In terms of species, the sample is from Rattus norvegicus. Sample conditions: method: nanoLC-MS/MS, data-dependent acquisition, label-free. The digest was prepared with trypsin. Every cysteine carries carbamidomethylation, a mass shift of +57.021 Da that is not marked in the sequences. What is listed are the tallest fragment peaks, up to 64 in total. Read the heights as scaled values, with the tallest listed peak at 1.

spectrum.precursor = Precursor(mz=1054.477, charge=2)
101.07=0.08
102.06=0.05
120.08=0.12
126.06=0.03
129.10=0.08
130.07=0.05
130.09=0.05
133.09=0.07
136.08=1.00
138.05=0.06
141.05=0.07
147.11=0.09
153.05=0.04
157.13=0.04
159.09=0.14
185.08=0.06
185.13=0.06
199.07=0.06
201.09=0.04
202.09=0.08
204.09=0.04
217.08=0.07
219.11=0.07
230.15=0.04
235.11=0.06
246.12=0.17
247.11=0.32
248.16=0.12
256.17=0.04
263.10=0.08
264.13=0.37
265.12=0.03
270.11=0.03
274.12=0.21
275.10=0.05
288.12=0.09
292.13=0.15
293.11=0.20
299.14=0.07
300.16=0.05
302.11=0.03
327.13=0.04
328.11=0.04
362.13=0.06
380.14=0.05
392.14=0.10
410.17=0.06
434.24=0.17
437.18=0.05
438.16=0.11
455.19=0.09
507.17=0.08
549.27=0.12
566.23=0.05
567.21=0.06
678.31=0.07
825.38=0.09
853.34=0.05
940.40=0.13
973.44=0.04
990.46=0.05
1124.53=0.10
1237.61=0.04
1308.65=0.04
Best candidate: QYYESEALAIDFEDWTK
Certainty: firm, 99%
Runners-up: n/a
PTMs: none
Elemental formula: C97H134N20O33
Matched intensity: 80%
Cleavages seen: 12 of 16
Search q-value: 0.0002
Protein match: Corticosteroid-binding globulin (Serpina6, P31211)
Species: Rattus norvegicus
Neutral mass: 2106.939 Da
Explained peaks: a1 at 101.07, imm E at 102.06, imm F at 120.08, y1-H2O at 129.10, y1-NH3 at 130.09, imm Y at 136.08, y1 at 147.11, int AL-CO at 157.13, imm W at 159.09, int AL at 185.13, int ES-H2O at 199.07, int EA at 201.09, int ES at 217.08, y2-H2O at 230.15, int DF-CO at 235.11, y2 at 248.16, int ALA at 256.17, int DF at 263.10, a2 at 264.13, int YE-CO at 265.12, int SEA-H2O at 270.11, b2-H2O at 274.12, b2-NH3 at 275.10, int SEA at 288.12, b2 at 292.13, int YE at 293.11, int YY-CO at 299.14, int AID at 300.16, int DW at 302.11, int YY at 327.13, int YES-H2O at 362.13, int YES at 380.14, int DFE at 392.14, y3 at 434.24, b3-H2O at 437.18, b3-NH3 at 438.16, b3 at 455.19, int DFED at 507.17, y4 at 549.27, b4-H2O at 566.23, b4-NH3 at 567.21, y5 at 678.31, y6 at 825.38, b7-H2O at 853.34, y7 at 940.40, y9 at 1124.53, y10 at 1237.61, y11 at 1308.65